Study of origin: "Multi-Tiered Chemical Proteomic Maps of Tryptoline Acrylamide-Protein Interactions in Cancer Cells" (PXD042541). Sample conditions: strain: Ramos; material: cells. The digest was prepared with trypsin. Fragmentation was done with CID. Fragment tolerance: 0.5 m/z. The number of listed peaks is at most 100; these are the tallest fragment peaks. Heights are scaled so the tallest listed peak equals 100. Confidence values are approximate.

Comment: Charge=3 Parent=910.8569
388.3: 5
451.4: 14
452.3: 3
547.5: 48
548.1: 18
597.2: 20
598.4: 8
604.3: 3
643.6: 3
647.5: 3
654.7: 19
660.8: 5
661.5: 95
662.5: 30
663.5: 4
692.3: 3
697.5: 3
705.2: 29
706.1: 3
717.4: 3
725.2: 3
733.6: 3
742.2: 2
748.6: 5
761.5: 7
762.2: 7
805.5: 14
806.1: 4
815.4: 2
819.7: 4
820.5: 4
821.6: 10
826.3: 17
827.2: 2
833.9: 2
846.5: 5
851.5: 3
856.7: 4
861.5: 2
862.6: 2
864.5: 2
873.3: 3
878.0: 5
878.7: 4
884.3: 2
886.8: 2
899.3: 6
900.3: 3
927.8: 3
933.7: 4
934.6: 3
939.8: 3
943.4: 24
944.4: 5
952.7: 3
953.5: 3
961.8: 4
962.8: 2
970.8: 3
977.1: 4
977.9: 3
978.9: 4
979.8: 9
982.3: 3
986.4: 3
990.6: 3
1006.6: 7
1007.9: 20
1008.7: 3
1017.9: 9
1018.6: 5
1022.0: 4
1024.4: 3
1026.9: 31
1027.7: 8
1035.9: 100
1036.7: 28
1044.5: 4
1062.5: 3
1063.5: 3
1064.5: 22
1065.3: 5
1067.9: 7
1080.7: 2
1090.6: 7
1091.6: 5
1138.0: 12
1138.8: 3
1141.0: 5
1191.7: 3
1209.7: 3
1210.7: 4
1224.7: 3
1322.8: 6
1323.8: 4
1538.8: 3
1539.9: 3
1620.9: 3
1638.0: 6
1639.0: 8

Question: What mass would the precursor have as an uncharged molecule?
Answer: (m/z − 1.00728) × 3 = 2729.549 Da.

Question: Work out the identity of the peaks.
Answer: y1 +K[+304.2071] = 451.4 | y3 +PL = 661.5 | y5++ +VK[+304.2071] = 597.2 | y6++ +D = 654.7 | y7++ +T = 705.2 | y9++ +EI = 826.3 | y11++ +SF = 943.4 | y12++ +E = 1007.9 | y13++ +L = 1064.5 | y14++ +F = 1138.0 | b5 = 604.3 | b6 +L = 717.4 | b7 +E = 846.5 | b10 +SFE = 1209.7 | b11 +I = 1322.8 | b13 +TD = 1538.8 | b15++ +VK[+304.2071] = 1035.9 | y4++ or y2-NH3 = 547.5 | b15-H2O++ or b15-NH3++ = 1026.9 | y1 13C = 452.3 | y3 13C = 662.5 | b11 13C = 1323.8 | b13 13C = 1539.9

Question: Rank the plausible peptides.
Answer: LDDLFLESFEITDVK[+304.2071]PLK[+304.2071]
Confidence: very high

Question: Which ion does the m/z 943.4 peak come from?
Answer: m/z 943.4 corresponds to y11++, i.e. the last 11 residues (SFEITDVKPLK), charge 2+.

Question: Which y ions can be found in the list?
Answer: y1, y3, y5, y6, y7, y9, y11, y12, y13 and y14.

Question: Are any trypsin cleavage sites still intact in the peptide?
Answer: No missed sites.